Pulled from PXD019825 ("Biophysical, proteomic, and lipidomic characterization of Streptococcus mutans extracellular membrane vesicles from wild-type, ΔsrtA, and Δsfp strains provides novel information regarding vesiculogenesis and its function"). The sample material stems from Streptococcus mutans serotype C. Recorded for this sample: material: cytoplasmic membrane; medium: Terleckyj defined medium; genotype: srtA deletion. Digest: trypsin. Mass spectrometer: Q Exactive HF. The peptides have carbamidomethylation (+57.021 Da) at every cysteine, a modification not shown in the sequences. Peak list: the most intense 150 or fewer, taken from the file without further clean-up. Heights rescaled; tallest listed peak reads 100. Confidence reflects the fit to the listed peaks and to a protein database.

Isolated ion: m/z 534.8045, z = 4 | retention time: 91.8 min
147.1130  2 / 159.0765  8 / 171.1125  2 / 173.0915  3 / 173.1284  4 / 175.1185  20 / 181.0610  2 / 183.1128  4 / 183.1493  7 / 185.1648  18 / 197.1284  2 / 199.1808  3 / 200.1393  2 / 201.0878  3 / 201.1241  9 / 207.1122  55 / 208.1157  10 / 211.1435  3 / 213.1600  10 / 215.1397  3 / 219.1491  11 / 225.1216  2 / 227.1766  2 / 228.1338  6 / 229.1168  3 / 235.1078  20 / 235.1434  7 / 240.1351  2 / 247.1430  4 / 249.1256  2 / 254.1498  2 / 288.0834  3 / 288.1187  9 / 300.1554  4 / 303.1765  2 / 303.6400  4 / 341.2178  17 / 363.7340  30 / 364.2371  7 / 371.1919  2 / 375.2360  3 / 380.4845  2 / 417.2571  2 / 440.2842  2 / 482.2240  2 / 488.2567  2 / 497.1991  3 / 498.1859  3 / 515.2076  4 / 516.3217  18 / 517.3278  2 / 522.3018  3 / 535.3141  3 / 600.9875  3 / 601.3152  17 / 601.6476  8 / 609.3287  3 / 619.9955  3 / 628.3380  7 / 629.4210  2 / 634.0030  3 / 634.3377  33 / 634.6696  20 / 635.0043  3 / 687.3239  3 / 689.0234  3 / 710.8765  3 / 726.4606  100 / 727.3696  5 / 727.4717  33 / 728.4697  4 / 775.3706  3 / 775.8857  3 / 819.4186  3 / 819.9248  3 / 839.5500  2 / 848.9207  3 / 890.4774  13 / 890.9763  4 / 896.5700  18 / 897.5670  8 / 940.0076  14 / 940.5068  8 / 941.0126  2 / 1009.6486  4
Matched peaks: 175.1185 y1 +R; 417.2571 y3 +NK; 516.3217 y4 +V; 726.4606 y6 +PI; 363.7340 y6²⁺; 839.5500 y7 +I; 896.5700 y8 +G; 1009.6486 y9 +L; 213.1600 b2 +LV; 341.2178 b3 +Q; 440.2842 b4 +V; 727.3696 b7 +GDD; 185.1648 a2; 159.0765 int(SA); 171.1125 int(LG); 173.0915 int(AE-CO); 173.1284 int(IS-CO); 183.1128 int(IS-H2O); 183.1493 int(IP-CO); 200.1393 int(VQ-CO); 201.0878 int(AE); 201.1241 int(IS); 211.1435 int(IP); 228.1338 int(VQ); 229.1168 int(DI); 288.0834 int(GDD); 288.1187 int(SAE); 300.1554 int(ELG); 371.1919 int(AELG); 364.2371 y6²⁺+i; 517.3278 y4+i; 897.5670 y8+i
Best candidate: LVQVGDDISAELGIPIVNKR 99%
Modified residues: none
Molecular formula: C94H162N26O30
Monoisotopic mass: 2135.1950 Da
Mass error: -2.9 ppm
Share of listed intensity explained: 48%
Cleavages seen: 11 of 19
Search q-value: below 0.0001
Precursor neutral mass: 2135.189 Da
Stretches of unproven order: L1-V2, G5-D7, I8-E11, P15-I16, N18-K19